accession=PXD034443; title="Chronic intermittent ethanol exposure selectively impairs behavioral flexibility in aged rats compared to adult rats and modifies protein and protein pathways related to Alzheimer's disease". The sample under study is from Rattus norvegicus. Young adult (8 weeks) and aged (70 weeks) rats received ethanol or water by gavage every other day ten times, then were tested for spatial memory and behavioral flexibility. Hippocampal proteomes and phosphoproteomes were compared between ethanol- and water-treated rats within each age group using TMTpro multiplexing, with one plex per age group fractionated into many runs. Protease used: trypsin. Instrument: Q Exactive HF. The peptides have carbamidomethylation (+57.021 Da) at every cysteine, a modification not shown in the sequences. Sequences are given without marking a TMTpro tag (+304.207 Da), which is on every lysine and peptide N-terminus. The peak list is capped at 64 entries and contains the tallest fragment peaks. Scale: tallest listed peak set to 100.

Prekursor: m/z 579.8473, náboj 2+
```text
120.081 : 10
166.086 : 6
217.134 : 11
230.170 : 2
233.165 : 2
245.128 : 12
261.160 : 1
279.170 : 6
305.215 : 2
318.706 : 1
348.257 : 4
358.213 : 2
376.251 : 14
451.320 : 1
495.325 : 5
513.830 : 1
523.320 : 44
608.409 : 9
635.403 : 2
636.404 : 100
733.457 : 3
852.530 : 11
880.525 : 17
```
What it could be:
1. AFLPFLF	very high, 99%
PTMs: only the fixed ones
Matched intensity: 96%
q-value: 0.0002
Neutral mass: 1157.680 Da
Assignments: immonium F at 120.081, y1 at 166.086, int(PF-CO) at 217.134, int(PF) at 245.128, y2-H2O at 261.160, y2 at 279.170, intact tag at 305.215, a1 at 348.257, int(FLP) at 358.213, b1 at 376.251, a2 at 495.325, b2 at 523.320, a3 at 608.409, b3 at 636.404, b4 at 733.457, a5 at 852.530, b5 at 880.525